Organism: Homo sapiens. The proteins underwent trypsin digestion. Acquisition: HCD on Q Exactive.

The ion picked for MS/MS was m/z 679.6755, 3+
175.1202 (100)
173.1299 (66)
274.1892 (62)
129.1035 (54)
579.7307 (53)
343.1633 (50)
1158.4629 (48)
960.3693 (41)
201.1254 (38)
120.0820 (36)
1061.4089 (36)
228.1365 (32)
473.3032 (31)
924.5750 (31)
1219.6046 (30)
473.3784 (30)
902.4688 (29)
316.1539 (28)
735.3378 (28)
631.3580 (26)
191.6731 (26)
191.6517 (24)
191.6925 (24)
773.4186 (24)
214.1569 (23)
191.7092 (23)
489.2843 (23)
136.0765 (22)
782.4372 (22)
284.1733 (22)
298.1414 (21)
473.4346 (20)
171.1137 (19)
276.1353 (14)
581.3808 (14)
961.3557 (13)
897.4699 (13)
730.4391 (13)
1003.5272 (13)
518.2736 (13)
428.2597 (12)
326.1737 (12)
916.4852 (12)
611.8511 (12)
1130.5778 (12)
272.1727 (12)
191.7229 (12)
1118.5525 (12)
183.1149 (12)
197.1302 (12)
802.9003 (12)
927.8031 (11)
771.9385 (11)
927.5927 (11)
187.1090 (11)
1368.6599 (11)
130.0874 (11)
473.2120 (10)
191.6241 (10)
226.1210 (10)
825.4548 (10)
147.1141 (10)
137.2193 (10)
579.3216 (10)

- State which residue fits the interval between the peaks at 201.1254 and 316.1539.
  Subtraction gives 115.0285, which matches the residue mass of aspartate (D) (115.0269).

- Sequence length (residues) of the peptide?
  18 amino acid residues.

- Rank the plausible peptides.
  LSDVQFQTDSGEVLYAHK, 0.99

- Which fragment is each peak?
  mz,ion
147.1141,y1
284.1733,y2
518.2736,y4
631.3580,y5
730.4391,y6
916.4852,y8
1003.5272,y9
1118.5525,y10
1219.6046,y11
201.1254,b2
316.1539,b3
129.1035,y1-H2O
130.0874,y1-NH3
802.9003,y14-H2O(2+)
183.1149,b2-H2O
298.1414,b3-H2O
173.1299,a2
343.1633,DVQ internal
120.0820,F immonium
136.0765,Y immonium

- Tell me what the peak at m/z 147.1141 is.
  The m/z 147.1141 peak is y1, meaning the last residue (K), charge 1+.

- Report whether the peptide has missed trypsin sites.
  There are none.

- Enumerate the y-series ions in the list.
  y1, y2, y4, y5, y6, y8, y9, y10 and y11.